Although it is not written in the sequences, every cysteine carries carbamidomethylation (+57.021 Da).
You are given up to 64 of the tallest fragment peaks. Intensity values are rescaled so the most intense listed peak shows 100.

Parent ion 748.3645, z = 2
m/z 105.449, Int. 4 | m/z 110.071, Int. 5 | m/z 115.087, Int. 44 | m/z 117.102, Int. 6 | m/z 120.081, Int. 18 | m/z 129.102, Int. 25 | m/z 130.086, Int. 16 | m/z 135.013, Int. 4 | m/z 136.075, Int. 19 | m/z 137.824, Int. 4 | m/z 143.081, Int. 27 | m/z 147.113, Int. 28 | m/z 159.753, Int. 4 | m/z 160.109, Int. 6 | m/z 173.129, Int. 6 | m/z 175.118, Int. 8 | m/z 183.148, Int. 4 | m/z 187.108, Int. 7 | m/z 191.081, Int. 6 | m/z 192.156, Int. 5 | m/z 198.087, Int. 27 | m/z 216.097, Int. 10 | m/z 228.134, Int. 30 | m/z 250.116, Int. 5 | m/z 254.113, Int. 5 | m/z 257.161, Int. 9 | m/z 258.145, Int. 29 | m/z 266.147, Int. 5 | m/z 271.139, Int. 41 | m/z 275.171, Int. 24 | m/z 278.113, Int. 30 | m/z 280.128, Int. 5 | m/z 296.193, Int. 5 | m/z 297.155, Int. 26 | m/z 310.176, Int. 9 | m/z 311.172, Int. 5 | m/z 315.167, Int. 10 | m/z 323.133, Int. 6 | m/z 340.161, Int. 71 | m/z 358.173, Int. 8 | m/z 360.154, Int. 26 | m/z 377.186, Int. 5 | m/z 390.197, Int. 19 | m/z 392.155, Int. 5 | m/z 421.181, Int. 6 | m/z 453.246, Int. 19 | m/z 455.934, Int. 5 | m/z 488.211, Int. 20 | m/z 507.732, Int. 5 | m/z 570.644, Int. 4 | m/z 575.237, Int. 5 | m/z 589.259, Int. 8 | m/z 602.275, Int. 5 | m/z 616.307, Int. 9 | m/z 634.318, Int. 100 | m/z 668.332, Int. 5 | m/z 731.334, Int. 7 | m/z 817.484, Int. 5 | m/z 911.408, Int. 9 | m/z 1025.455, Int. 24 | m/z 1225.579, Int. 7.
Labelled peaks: 147.113 (y1 +K), 275.171 (y2 +Q), 390.197 (y3 +D), 634.318 (y5 +PF), 1025.455 (y8 +NYN), 1225.579 (y10 +SI), 143.081 (b1 +[+43.0058]-V), 271.139 (b2 +Q), 358.173 (b3 +S), 129.102 (y1-H2O), 130.086 (y1-NH3), 257.161 (y2-H2O), 258.145 (y2-NH3), 616.307 (y5-H2O), 254.113 (b2-NH3), 340.161 (b3-H2O), 453.246 (b4-H2O), 731.334 (b6-NH3), 115.087 (a1), 198.087 (int. QS-H2O), 216.097 (int. QS), 228.134 (int. IN), 250.116 (int. NY-CO), 278.113 (int. NY), 297.155 (int. SIN-H2O), 315.167 (int. SIN), 360.154 (int. PFD), 392.155 (int. NYN), 488.211 (int. PFDQ), 120.081 (imm F), 136.075 (imm Y)
Likeliest peptide: [+43.0058]-VQSINYNPFDQK (confident)
Chemical formula: C66H98N18O22
Error: +2.8 ppm
Matched intensity: 81%
Cleavages seen: 8 of 11
Protein: Olfactomedin-4 (OLFM4, Q6UX06)
Location: 478-489
Taxon: Homo sapiens
Observed mass: 1494.714 Da
Residues whose order the peaks leave open: N5-N7, P8-F9

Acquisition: Species of origin: Homo sapiens. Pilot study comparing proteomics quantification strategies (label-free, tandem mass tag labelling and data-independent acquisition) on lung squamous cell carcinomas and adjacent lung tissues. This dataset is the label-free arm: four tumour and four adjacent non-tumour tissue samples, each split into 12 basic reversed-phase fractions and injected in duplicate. Recorded for this sample: material: lung tissue; clinical group: lung squamous cell carcinoma tumor; method: label-free LC-MS/MS, Q Exactive, basic reversed-phase fractionation; fraction: bRPLC fraction 11. Digestion protease: trypsin. The spectra were recorded with HCD fragmentation.